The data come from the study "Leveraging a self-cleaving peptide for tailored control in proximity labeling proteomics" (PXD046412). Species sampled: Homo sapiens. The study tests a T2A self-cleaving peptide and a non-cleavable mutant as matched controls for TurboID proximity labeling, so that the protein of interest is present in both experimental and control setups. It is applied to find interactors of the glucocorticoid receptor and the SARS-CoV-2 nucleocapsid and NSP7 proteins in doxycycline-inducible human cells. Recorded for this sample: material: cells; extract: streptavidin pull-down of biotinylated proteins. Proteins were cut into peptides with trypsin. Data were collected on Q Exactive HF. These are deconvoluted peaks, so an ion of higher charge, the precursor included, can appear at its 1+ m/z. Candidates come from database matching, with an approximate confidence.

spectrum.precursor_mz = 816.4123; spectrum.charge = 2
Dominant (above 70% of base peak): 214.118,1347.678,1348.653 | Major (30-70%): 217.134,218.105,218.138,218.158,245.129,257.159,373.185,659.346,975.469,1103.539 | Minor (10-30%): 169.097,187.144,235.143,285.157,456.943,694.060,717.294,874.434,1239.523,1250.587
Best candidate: AAAAPFQTSQASASAPR (0.90)
Intensity explained: 47%
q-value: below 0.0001
Precursor neutral mass: 1630.810 Da
Stretches of unproven order: P5-F6, S9-Q10, A11-R17
Fragment assignments:
214.118 b3
257.159 a4
285.157 b4
373.185 internal PFQ
659.346 y7
874.434 y9
975.469 y10
1103.539 y11
1347.678 y13